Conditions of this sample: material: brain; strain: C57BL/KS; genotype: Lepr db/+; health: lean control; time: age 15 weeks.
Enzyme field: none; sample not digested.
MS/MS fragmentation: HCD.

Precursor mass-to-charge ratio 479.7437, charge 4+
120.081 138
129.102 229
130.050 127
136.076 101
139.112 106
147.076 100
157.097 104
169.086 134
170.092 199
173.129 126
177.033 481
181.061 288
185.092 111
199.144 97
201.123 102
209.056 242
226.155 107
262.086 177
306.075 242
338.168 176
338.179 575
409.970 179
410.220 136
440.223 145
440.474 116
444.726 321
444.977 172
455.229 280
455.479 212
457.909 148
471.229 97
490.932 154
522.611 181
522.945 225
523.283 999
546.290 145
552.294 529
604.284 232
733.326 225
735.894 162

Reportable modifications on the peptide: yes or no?
Yes, this peptide carries oxidation on M2.

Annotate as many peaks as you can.
y1 +Q = 147.076 | y4 +WRD = 604.284 | y5 +E = 733.326 | y11(3+) = 457.909 | y12(2+) +V = 735.894 | y12(3+) = 490.932 | y13(3+) +P = 523.283 | b2 +NM(ox) = 262.086 | y1-17 = 130.050 | b9-17(2+) = 471.229

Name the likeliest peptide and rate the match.
* NM(ox)SPVGRVTPKEWRDQ 0.99